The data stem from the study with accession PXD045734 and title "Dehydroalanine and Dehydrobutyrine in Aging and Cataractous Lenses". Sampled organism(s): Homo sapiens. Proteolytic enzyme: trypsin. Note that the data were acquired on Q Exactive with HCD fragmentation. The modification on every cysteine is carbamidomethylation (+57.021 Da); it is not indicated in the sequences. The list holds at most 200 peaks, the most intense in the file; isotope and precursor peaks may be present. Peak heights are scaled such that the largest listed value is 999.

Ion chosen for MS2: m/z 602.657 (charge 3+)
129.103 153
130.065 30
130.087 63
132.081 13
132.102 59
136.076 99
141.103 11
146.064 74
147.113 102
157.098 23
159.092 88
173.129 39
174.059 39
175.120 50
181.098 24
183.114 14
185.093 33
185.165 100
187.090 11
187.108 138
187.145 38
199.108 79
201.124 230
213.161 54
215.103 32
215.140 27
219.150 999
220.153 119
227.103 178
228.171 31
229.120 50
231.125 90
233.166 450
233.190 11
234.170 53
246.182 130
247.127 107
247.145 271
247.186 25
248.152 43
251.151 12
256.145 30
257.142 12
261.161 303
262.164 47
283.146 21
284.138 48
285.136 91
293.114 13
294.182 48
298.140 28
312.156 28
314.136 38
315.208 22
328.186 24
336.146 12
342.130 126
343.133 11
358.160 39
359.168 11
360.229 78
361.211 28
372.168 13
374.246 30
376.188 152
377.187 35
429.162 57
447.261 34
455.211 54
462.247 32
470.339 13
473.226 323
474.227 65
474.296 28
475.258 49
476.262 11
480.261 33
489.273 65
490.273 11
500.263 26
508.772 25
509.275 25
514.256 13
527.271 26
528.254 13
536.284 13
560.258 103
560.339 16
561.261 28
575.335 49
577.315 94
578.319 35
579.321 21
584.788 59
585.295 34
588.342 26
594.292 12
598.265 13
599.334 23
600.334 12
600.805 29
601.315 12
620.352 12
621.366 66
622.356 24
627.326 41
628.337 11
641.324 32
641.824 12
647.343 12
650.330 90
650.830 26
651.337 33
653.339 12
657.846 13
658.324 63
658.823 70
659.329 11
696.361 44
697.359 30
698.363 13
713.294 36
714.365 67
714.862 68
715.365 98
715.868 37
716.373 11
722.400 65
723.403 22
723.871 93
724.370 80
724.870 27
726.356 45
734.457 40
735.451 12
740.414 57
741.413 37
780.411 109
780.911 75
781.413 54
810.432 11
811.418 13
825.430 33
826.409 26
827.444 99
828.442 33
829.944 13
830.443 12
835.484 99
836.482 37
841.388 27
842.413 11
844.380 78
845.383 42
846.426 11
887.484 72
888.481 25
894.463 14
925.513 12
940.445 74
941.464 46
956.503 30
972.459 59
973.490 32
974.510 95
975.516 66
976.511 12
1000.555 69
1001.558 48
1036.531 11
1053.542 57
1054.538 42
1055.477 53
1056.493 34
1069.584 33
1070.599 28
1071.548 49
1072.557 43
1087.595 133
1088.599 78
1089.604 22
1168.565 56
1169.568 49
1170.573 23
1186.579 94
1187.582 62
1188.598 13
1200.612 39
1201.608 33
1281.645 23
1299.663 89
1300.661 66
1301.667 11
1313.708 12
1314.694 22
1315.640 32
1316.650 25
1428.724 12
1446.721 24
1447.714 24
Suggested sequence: FVIFLDVKHFSPEDL (high, 99%)
PTMs: none
Formula: C88H128N18O23
Explained intensity: 43%
Backbone bonds with an ion: 11 of 14
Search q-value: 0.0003
Cleavage: one end was not made by the enzyme
Explained peaks: 132.102 y1, 247.127 y2, 473.226 y4, 560.258 y5, 844.380 y7, 1071.548 y9, 536.284 y9++, 1186.579 y10, 1299.663 y11, 650.330 y11++, 1446.721 y12, 723.871 y12++, 829.944 y14++, 247.145 b2, 360.229 b3, 780.411 b13++, 229.120 y2-H2O, 358.160 y3-H2O, 455.211 y4-H2O, 1053.542 y9-H2O, 527.271 y9-H2O++, 1168.565 y10-H2O, 584.788 y10-H2O++, 1281.645 y11-H2O, 641.324 y11-H2O++, 1428.724 y12-H2O, 714.862 y12-H2O++, 715.365 y12-NH3++, 219.150 a2, 314.136 int SPE, 328.186 int LDV, 342.130 int PED, 372.168 int HFS, 374.246 int IFL, 376.188 int FLD, 429.162 int SPED, 475.258 int FLDV, 480.261 int DVKH, 489.273 int IFLD, 500.263 int KHFS, 220.153 a2 isotope, 343.133 int PED isotope, 474.227 y4 isotope, 476.262 int FLDV isotope, 490.273 int IFLD isotope, 561.261 y5 isotope, 641.824 y11-H2O++ isotope, 650.830 y11++ isotope, 651.337 y11++ 2nd isotope, 715.868 y12-NH3++ isotope, 716.373 y12-NH3++ 2nd isotope, 724.370 y12++ isotope, 724.870 y12++ 2nd isotope, 780.911 b13++ isotope, 781.413 b13++ 2nd isotope, 830.443 y14++ isotope, 845.383 y7 isotope, 1054.538 y9-H2O isotope, 1072.557 y9 isotope, 1169.568 y10-H2O isotope, 1170.573 y10-H2O 2nd isotope, 1187.582 y10 isotope, 1300.661 y11 isotope, 1301.667 y11 2nd isotope, 1447.714 y12 isotope